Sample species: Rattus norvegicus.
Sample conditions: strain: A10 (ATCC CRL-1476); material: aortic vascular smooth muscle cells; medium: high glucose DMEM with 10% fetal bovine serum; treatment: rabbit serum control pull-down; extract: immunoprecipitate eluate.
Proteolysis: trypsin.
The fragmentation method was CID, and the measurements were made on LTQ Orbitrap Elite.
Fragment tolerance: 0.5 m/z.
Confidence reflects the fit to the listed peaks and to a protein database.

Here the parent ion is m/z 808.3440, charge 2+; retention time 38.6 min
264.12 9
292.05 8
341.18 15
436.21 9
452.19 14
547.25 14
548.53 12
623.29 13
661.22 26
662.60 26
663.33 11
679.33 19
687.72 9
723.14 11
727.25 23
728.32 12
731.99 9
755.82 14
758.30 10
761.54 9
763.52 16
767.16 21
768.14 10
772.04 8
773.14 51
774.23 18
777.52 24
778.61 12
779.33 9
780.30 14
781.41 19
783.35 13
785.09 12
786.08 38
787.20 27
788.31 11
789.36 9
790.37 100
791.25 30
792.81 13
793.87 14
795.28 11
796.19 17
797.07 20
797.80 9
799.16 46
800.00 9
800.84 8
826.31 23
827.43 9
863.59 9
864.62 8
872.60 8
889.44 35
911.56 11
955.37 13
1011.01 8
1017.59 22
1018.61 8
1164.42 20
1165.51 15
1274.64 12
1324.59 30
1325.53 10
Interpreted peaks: a2 = 264.12 | b2 = 292.05 | b3 = 452.19 | y4 = 547.25 | y5 = 661.22 | b5 = 727.25 | b5 isotope = 728.32 | y6 = 790.37 | y6 isotope = 791.25 | precursor-H2O++ = 799.16 | b6 = 826.31 | b6 isotope = 827.43 | y7 = 889.44 | b7 = 955.37 | y8 = 1017.59 | y8 isotope = 1018.61 | y9 = 1164.42 | y9 isotope = 1165.51 | y10 = 1324.59 | y10 isotope = 1325.53
Putative peptide: [Carbamidomethyl]-YAC[Carbamidomethyl]FQVENDQER
Est. probability: 0.70
Observed mass: 1614.673 Da